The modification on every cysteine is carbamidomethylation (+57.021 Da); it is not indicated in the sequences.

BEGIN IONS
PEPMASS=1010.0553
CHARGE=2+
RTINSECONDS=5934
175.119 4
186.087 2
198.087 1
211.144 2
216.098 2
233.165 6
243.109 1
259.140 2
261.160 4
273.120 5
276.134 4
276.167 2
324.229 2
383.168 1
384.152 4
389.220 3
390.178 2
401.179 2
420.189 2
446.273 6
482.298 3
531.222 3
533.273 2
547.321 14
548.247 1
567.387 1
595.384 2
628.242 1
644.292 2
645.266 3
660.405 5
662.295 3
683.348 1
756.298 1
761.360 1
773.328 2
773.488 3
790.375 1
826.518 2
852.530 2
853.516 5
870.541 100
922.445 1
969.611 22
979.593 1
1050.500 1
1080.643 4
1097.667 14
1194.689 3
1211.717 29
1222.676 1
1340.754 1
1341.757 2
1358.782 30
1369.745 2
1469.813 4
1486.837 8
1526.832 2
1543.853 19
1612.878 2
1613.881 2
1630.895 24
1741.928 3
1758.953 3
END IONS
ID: LFQSGQFNQVPLITGITR
ID confidence: 99%
Not ruled out: -
PTMs: none | Formula: C92H147N25O26 | Theoretical neutral mass: 2018.0949 Da | Backbone bonds with an ion: 15 of 17 | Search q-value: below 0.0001 | From protein: Carboxylic ester hydrolase (g.39966, A0A1B6F8S3) | Position in protein: 322-339 | Neutral mass: 2018.096 Da
Assignments: {"175.119": "y1", "186.087": "internal GQ", "198.087": "internal QS-18", "211.144": "internal PL", "216.098": "internal QS", "233.165": "a2", "243.109": "internal NQ", "259.140": "y2-17", "261.160": "b2", "273.120": "internal QSG", "276.134": "internal FQ", "276.167": "y2", "324.229": "internal PLI", "389.220": "b3", "390.178": "internal QFN", "401.179": "internal QSGQ", "420.189": "internal FQSG", "446.273": "y4", "482.298": "internal PLITG", "533.273": "b5", "547.321": "y5", "595.384": "internal PLITGI", "660.405": "y6", "773.488": "y7", "852.530": "y8-18", "853.516": "y8-17", "870.541": "y8", "922.445": "b8", "969.611": "y9", "1050.500": "b9", "1080.643": "y10-17", "1097.667": "y10", "1194.689": "y11-17", "1211.717": "y11", "1341.757": "y12-17", "1358.782": "y12", "1469.813": "y13-17", "1486.837": "y13", "1526.832": "y14-17", "1543.853": "y14", "1630.895": "y15", "1741.928": "y16-17", "1758.953": "y16"}

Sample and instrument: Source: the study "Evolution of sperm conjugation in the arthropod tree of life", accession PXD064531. Experimental condition: organism: Cuerna striata; material: spermatostyles (pooled from several males); extract: SDS-PAGE gel slice, in-gel tryptic digest; fraction: gel slice 2. Digestion enzyme: trypsin. The mass spectrometer was Orbitrap Fusion Lumos.